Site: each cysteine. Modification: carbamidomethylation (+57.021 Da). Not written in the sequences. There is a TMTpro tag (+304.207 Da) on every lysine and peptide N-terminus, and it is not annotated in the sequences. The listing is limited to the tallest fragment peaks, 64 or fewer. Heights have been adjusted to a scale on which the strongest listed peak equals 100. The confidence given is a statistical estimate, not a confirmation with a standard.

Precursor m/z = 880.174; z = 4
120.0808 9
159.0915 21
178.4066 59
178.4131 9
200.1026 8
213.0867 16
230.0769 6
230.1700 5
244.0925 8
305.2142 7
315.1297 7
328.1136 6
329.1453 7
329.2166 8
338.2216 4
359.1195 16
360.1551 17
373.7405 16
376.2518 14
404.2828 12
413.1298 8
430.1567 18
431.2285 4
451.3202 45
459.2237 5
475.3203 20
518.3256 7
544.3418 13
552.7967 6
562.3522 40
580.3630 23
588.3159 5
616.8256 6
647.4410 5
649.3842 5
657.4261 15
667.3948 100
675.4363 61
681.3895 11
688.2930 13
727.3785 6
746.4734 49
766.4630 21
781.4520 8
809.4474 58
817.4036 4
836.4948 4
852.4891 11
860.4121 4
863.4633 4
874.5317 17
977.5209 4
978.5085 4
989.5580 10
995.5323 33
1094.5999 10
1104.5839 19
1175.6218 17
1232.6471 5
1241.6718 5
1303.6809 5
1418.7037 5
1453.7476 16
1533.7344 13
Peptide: AVSIAQDDAGADDWETDPDFVNDVSEK
Est. probability: 0.99
PTMs: only the fixed ones
Theoretical neutral mass: 3516.6666 Da
Matched intensity: 75%
Protein match: Src substrate cortactin (CTTN, Q14247)
Protein positions: 9-35
Protein's organism: Homo sapiens
Termini: one end was not made by the enzyme
Order taken from the database: W14-D17, P18-D19, N22-D23
Marked peaks:
120.08,Imm-F
159.09,Imm-W
200.10,internal AQ
213.09,internal DP
230.08,internal ND
244.09,internal QD
305.21,whole tag
315.13,internal AQD
328.11,internal DPD
329.15,internal VND
359.12,internal QDD
360.16,internal PDF
376.25,b1
430.16,internal AQDD
451.32,y1
459.22,internal PDFV
475.32,b2
544.34,b3-H2O
562.35,b3
580.36,y2
647.44,a4
649.38,y3-H2O
657.43,b4-H2O
667.39,y3
675.44,b4
688.29,internal PDFVND
727.38,y10++
746.47,b5
766.46,y4
874.53,b6
977.52,y6-H2O
978.51,y6-NH3
989.56,b7
995.53,y6
1094.60,y7
1104.58,b8
1175.62,b9
1232.65,b10
1241.67,y8
1303.68,b11
1418.70,b12
1453.75,y10
1533.73,b13

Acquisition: Species sampled: Homo sapiens. The enzyme used for digestion was trypsin. Spectra were recorded on Orbitrap Fusion Lumos using HCD fragmentation.